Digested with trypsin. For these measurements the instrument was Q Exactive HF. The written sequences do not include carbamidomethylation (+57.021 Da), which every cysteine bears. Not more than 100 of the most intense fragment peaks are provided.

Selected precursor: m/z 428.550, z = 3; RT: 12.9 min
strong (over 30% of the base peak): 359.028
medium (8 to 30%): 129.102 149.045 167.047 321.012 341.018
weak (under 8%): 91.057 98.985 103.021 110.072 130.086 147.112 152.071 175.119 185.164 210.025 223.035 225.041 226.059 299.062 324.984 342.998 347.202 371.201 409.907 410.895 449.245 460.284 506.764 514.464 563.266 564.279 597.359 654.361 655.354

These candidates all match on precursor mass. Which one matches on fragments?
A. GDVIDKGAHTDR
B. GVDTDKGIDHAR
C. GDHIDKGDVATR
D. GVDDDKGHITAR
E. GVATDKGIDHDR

Selected: D, GVDDDKGHITAR.

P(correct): 0.99
Fragment assignments: 110.072 = H immonium, 129.102 = a(2), 175.119 = y(1), 347.202 = y(3), 449.245 = y(8)(2+), 460.284 = y(4), 506.764 = y(9)(2+), 564.279 = y(10)(2+), 654.361 = y(6)